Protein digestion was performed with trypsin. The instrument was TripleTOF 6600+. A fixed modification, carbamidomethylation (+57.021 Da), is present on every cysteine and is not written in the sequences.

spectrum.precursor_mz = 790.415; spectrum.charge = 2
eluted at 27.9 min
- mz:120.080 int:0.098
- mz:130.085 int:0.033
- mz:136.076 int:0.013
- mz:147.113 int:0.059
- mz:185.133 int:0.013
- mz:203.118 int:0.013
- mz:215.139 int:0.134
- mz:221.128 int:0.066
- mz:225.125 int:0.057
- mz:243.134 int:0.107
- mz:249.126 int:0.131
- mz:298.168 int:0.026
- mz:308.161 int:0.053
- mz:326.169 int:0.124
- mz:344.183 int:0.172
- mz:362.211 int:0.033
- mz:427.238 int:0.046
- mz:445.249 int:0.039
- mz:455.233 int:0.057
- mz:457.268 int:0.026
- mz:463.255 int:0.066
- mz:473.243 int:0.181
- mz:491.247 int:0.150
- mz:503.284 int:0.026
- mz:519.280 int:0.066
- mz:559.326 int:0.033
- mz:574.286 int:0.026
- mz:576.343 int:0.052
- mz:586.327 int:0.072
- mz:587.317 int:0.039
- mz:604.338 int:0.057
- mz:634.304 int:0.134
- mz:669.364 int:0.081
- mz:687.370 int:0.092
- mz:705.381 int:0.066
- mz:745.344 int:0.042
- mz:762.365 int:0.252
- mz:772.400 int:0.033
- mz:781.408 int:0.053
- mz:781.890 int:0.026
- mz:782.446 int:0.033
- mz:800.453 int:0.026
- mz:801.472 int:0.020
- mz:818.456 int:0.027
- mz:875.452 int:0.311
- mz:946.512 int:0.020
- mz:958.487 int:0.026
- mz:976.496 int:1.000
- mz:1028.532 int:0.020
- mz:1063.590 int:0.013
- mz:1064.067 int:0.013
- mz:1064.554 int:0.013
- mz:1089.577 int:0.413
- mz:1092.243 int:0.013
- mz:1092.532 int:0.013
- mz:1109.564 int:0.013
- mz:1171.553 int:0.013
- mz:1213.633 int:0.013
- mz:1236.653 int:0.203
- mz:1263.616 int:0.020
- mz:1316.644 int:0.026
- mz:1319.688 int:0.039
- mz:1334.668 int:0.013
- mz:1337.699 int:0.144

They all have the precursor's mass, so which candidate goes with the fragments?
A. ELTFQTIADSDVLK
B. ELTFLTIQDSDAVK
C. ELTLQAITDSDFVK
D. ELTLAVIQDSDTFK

Option B. Matched b and y fragment ions: 8 for A, 19 for B, 8 for C and 7 for D.

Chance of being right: 99%
Ion assignments:
- 147.113: y1
- 519.280: y5
- 634.304: y6
- 762.365: y7
- 875.452: y8
- 976.496: y9
- 1089.577: y10
- 1236.653: y11
- 1337.699: y12
- 669.364: y12^2+
- 243.134: b2
- 344.183: b3
- 491.247: b4
- 604.338: b5
- 705.381: b6
- 818.456: b7
- 946.512: b8
- 1263.616: b11
- 1334.668: b12
- 130.085: y1-17
- 745.344: y7-17
- 958.487: y9-18
- 1319.688: y12-18
- 225.125: b2-18
- 326.169: b3-18
- 473.243: b4-18
- 586.327: b5-18
- 687.370: b6-18
- 800.453: b7-18
- 1316.644: b12-18
- 215.139: a2
- 463.255: a4
- 576.343: a5
- 781.408: p-18^2+
- 781.890: p-17^2+
- 221.128: int(TF-28)
- 249.126: int(TF)
- 362.211: int(LTF)
- 120.080: immonium F